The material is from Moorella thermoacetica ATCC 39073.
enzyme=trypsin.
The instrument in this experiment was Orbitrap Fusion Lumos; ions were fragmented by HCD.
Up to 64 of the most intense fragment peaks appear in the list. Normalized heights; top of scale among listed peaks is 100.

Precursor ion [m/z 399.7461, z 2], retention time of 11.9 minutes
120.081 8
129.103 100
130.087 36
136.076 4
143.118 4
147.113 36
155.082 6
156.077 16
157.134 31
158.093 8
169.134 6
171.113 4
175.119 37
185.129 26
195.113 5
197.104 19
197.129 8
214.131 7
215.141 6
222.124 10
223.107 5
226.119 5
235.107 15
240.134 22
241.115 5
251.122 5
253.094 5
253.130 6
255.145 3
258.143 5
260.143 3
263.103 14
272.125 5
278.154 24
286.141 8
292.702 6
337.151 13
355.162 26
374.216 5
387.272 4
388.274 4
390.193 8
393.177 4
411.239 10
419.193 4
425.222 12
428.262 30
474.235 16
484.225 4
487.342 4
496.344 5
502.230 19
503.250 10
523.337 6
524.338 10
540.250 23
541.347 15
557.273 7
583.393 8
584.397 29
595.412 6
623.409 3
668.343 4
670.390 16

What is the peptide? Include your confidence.
KEIPGVR 98%

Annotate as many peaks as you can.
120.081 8 unknown
129.103 100 unknown
130.087 36 unknown
136.076 4 unknown
143.118 4 unknown
147.113 36 unknown
155.082 6 unknown
156.077 16 unknown
157.134 31 unknown
158.093 8 y1-NH3
169.134 6 unknown
171.113 4 unknown
175.119 37 y1
185.129 26 unknown
195.113 5 unknown
197.104 19 unknown
197.129 8 unknown
214.131 7 unknown
215.141 6 unknown
222.124 10 unknown
223.107 5 unknown
226.119 5 unknown
235.107 15 unknown
240.134 22 b2-H2O
241.115 5 unknown
251.122 5 unknown
253.094 5 unknown
253.130 6 unknown
255.145 3 unknown
258.143 5 b2
260.143 3 unknown
263.103 14 unknown
272.125 5 unknown
278.154 24 unknown
286.141 8 unknown
292.702 6 unknown
337.151 13 unknown
355.162 26 unknown
374.216 5 unknown
387.272 4 unknown
388.274 4 unknown
390.193 8 unknown
393.177 4 unknown
411.239 10 y4-NH3
419.193 4 unknown
425.222 12 unknown
428.262 30 y4
474.235 16 unknown
484.225 4 unknown
487.342 4 unknown
496.344 5 unknown
502.230 19 unknown
503.250 10 unknown
523.337 6 unknown
524.338 10 unknown
540.250 23 unknown
541.347 15 y5
557.273 7 unknown
583.393 8 unknown
584.397 29 unknown
595.412 6 unknown
623.409 3 unknown
668.343 4 unknown
670.390 16 y6